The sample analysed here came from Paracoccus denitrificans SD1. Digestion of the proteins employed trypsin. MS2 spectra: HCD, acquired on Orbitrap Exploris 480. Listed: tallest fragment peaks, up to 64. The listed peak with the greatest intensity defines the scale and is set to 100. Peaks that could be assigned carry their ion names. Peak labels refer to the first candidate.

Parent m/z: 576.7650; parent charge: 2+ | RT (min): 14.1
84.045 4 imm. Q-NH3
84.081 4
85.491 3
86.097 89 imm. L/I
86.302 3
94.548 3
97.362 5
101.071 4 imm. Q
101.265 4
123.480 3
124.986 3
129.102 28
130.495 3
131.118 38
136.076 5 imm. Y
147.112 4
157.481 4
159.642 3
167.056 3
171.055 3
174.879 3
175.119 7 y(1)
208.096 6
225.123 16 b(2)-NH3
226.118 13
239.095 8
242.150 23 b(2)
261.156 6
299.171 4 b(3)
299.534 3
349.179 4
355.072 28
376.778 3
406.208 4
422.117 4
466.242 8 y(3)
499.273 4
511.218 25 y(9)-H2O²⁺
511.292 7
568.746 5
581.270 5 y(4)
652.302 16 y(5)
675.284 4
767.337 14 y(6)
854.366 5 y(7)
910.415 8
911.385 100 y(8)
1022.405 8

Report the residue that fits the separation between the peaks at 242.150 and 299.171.
Between the peaks lies a gap of 57.021, matching glycine (G), for which the residue mass is 57.021.

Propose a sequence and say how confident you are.
LQGSDADQYR (99%)

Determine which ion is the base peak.
Peak m/z 911.385 -> y(8): the last 8 residues (GSDADQYR), charge 1+.

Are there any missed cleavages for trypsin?
Missed sites: 0.

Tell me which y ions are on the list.
y1, y3, y4, y5, y6, y7 and y8.

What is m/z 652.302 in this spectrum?
m/z 652.302 is labelled y(5), which refers to the last 5 residues (ADQYR), charge 1+.